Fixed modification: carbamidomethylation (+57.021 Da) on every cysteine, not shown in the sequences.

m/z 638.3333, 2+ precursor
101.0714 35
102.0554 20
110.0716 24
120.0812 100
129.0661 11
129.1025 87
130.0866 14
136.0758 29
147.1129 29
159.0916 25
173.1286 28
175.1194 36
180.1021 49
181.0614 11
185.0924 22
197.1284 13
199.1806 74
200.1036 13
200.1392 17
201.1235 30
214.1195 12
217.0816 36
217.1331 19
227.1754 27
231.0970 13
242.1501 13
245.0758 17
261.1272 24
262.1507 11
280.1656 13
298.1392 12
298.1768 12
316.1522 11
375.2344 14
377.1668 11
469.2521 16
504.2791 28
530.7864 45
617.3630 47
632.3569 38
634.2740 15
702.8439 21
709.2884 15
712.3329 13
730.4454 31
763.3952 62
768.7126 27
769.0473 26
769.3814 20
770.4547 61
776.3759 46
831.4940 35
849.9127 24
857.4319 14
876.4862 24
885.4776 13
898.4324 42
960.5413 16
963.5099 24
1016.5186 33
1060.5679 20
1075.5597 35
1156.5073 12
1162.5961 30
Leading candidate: ISDEKNRASQK, 90%
PTMs: none | Calculated mass: 1274.6579 Da | Precursor mass error: -4.6 ppm | Share of listed intensity explained: 22% | Backbone bonds with an ion: 5 of 10 | From protein: Zinc finger protein 318 (Znf318, Q99PP2) | Residues: 901-911 | Stretches of unproven order: K5-Q10
Ion assignments: 129.1025 [y1-H2O]; 831.4940 [y7]; 1075.5597 [y9]; 101.0714 [imm(Q)]; 1162.5961 [y10]; 201.1235 [b2]; 147.1129 [y1]; 173.1286 [a2]; 102.0554 [imm(E)]; 960.5413 [y8]; 130.0866 [y1-NH3]; 298.1392 [b3-H2O]; 316.1522 [b3]

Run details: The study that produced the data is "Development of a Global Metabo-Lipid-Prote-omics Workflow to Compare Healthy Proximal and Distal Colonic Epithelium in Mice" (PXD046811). The material is from Mus musculus. Conditions of this sample: genotype: wild type; health: healthy. The protein sample was treated with trypsin for digestion. Which instrument and fragmentation? Q Exactive HF-X and HCD.